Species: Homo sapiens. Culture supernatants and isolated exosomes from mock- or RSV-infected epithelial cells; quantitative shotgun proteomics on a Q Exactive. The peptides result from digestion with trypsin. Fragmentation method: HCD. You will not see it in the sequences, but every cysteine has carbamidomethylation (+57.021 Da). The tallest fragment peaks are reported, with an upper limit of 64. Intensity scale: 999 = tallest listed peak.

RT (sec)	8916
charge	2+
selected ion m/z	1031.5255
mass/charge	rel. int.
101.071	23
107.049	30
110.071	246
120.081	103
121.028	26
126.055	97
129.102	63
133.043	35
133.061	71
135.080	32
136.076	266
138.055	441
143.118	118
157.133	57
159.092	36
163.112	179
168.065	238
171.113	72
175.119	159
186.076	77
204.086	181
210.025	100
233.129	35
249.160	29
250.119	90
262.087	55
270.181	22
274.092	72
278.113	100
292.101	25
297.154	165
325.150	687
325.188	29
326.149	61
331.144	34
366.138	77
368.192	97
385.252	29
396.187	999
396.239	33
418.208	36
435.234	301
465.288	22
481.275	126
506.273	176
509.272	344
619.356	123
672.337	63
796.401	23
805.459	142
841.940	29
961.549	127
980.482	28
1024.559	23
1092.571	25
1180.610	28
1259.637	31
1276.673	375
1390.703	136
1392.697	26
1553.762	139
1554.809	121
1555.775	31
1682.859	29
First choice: (-17.03)-QNVAIYNPSMGVSVLAPYR
Assignment confidence: 0.99
Alternatives: none found
Backbone bonds with an ion: 11 of 18
Organism: Homo sapiens
Order not shown by the fragments: Q1-V3, P8-M10, G11-V12, S13-V14, P17-Y18
Fragment matches: Imm-Q = 101.071; Imm-Y = 136.076; VA-CO internal = 143.118; VA internal = 171.113; y(1) = 175.119; YN-CO internal = 250.119; YN internal = 278.113; a(3) = 297.154; b(3) = 325.150; a(4) = 368.192; b(4) = 396.187; y(3)-NH3 = 418.208; y(3) = 435.234; y(9)²⁺ = 481.275; y(4) = 506.273; b(5) = 509.272; y(5) = 619.356; b(6) = 672.337; y(7) = 805.459; y(9) = 961.549; y(12)-NH3 = 1259.637; y(12) = 1276.673; y(13) = 1390.703; y(14) = 1553.762